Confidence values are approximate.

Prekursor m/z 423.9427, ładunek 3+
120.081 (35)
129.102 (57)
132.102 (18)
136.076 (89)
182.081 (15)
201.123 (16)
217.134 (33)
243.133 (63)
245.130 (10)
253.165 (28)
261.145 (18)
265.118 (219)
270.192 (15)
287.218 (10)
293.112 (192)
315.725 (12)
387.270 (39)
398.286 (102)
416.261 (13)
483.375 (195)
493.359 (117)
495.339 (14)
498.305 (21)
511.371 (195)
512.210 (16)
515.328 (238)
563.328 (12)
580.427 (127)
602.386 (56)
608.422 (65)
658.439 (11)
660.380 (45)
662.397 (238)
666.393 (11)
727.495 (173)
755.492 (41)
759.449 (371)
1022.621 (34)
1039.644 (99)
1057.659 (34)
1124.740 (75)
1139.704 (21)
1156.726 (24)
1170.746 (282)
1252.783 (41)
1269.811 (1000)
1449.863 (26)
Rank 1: IRKLPFQRLV
How sure: tentative, 60%
Alternative assignments: LRKLPFQRLV (doubtful, 35%)
Measured neutral mass: 1268.806 Da
Annotated peaks (best match): imm F 120.081; b(2)-17 253.165; b(2) 270.192; y(3) 387.270; b(3) 398.286; a(4) 483.375; b(4)-18 493.359; internal-RKLP 495.339; y(4)-17 498.305; b(4) 511.371; y(4) 515.328; a(5) 580.427; b(5) 608.422; y(5) 662.397; a(6) 727.495; b(6) 755.492; y(6) 759.449; b(8)-17 1022.621; b(8) 1039.644; y(9)-17 1139.704; y(9) 1156.726; precursor 1269.811

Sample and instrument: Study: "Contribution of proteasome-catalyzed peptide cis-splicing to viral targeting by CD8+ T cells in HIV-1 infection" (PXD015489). The biological source of the sample is Homo sapiens. Sample details: strain: C8166; material: T cell line cells; treatment: uninfected; extract: HLA class I-bound peptides (W6/32 immunoprecipitation). The peptides were measured without protease digestion. Acquisition was done on Orbitrap Fusion Lumos.